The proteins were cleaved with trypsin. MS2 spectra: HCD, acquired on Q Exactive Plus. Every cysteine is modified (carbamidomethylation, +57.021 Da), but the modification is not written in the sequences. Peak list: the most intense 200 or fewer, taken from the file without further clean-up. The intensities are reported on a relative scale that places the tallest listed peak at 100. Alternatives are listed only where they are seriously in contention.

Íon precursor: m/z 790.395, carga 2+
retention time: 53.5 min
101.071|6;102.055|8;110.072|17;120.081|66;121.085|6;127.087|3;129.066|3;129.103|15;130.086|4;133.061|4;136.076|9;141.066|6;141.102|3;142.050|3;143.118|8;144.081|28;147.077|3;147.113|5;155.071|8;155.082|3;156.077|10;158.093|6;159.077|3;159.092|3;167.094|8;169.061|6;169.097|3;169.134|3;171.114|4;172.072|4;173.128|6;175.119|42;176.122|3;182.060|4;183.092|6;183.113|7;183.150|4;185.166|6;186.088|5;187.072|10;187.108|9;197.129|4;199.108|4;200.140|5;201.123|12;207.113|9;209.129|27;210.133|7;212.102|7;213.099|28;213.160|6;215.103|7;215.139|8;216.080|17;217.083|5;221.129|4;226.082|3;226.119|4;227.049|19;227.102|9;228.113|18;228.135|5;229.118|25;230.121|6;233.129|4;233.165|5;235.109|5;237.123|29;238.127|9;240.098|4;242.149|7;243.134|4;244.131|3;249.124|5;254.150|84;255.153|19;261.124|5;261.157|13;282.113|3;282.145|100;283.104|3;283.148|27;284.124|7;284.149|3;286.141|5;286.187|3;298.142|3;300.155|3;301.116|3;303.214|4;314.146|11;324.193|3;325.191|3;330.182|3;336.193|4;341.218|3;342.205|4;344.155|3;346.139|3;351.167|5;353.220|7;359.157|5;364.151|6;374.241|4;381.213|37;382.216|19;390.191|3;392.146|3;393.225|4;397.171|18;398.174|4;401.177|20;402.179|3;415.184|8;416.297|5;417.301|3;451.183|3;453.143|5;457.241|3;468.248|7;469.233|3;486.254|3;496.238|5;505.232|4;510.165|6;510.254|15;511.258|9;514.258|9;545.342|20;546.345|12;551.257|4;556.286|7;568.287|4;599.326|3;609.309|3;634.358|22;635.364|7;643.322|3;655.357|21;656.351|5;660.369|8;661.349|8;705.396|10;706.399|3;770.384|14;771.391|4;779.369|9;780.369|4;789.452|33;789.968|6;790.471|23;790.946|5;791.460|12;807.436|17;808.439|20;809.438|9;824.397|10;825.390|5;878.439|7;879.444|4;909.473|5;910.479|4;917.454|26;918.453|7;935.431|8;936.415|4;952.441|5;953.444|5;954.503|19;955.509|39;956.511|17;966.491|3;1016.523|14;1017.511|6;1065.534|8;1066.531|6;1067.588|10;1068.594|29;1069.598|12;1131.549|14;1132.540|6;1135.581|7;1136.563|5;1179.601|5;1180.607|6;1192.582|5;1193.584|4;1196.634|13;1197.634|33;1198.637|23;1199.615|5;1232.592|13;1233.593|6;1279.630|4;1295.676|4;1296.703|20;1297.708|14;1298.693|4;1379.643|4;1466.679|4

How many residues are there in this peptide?
It contains 13 residues.

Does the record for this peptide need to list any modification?
No reportable modification.

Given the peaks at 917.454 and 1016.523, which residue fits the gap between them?
Delta = 99.069; match: valine (V) (residue mass 99.068).

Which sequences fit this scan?
ISFTDVFDVYAFR, probability 99%

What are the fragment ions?
Imm-F (120.081) | Imm-F M+1 (121.085) | Imm-Y (136.076) | y1-NH3 (158.093) | a2 (173.128) | y1 (175.119) | y1 M+1 (176.122) | b2-H2O (183.113) | b2 (201.123) | b3-H2O (330.182) | y3 (393.225) | y4 (556.286) | y5 (655.357) | y6 (770.384) | y6 M+1 (771.391) | y7 (917.454) | y7 M+1 (918.453) | y8 (1016.523) | y9 (1131.549) | y10 (1232.592) | y10 M+1 (1233.593)

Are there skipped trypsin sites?
No missed sites.